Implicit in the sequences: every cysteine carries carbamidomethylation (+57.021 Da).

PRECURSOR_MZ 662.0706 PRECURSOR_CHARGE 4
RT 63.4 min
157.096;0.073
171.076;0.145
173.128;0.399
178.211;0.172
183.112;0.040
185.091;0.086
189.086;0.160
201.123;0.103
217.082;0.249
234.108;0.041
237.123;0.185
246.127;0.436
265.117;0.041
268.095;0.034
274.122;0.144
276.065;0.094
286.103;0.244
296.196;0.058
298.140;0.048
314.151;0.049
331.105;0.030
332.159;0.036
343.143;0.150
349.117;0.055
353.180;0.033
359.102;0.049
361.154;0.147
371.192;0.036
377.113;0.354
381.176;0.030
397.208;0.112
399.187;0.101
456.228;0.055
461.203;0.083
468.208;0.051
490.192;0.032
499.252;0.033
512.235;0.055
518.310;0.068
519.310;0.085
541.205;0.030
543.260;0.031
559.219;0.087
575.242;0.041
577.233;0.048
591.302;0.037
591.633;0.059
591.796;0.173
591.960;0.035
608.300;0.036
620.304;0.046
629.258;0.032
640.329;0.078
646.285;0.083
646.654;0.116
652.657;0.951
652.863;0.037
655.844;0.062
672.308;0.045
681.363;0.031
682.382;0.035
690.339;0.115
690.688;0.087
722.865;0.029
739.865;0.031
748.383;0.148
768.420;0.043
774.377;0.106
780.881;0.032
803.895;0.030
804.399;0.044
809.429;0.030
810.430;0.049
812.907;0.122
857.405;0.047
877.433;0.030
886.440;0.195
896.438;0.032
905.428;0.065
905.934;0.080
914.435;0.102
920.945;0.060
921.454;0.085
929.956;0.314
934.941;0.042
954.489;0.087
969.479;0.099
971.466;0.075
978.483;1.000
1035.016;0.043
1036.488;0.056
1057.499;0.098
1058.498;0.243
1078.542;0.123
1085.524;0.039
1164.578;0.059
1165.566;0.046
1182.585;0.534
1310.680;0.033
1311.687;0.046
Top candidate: TDCLSLPSFENAKPMGEKKDSYK [confident, 99%]
Formula: C114H181N29O39S2
Monoisotopic mass: 2644.2513 Da
Neutral mass: 2644.253 Da
Marked peaks: [(157.096, "PS-CO internal"), (173.128, "LS-CO internal"), (183.112, "LS-H2O internal"), (185.091, "PS internal"), (189.086, "a2"), (201.123, "LS internal"), (217.082, "b2"), (246.127, "CL-CO internal"), (274.122, "CL internal"), (276.065, "DC internal"), (314.151, "PSF-H2O internal"), (332.159, "PSF internal"), (343.143, "CLS-H2O internal"), (349.117, "a3"), (359.102, "b3-H2O"), (361.154, "CLS internal"), (377.113, "b3"), (397.208, "y3"), (461.203, "PSFE internal"), (490.192, "b4"), (499.252, "y13+++"), (512.235, "y4"), (543.260, "y9++"), (559.219, "b5-H2O"), (575.242, "PSFEN internal"), (577.233, "b5"), (591.302, "y15+++"), (591.633, "y15+++ isotope"), (591.796, "y10++"), (620.304, "y16+++"), (640.329, "y5"), (646.285, "PSFENA internal"), (652.657, "y17+++"), (655.844, "y11++"), (672.308, "b6-H2O"), (739.865, "y13-NH3++"), (748.383, "y13++"), (768.420, "y6"), (780.881, "b14++"), (803.895, "y14-H2O++"), (804.399, "y14-NH3++"), (812.907, "y14++"), (877.433, "y15-H2O++"), (886.440, "y15++"), (920.945, "y16-H2O++"), (921.454, "y16-NH3++"), (929.956, "y16++"), (954.489, "y8"), (969.479, "y17-H2O++"), (978.483, "y17++"), (1035.016, "y18++"), (1058.498, "b19-H2O++"), (1078.542, "y19++"), (1085.524, "y9"), (1164.578, "y10-H2O"), (1165.566, "y10-NH3"), (1182.585, "y10"), (1310.680, "y11"), (1311.687, "y11 isotope")]

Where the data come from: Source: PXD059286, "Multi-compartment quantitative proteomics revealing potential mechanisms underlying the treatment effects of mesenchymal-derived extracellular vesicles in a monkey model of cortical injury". Sample origin: Macaca mulatta. Recorded for this sample: material: depleted plasma; health: cortical injury of primary motor cortex; time: 14 days after injury (before second infusion). enzyme=trypsin. Fragmentation by HCD; spectra measured on Orbitrap Fusion Lumos.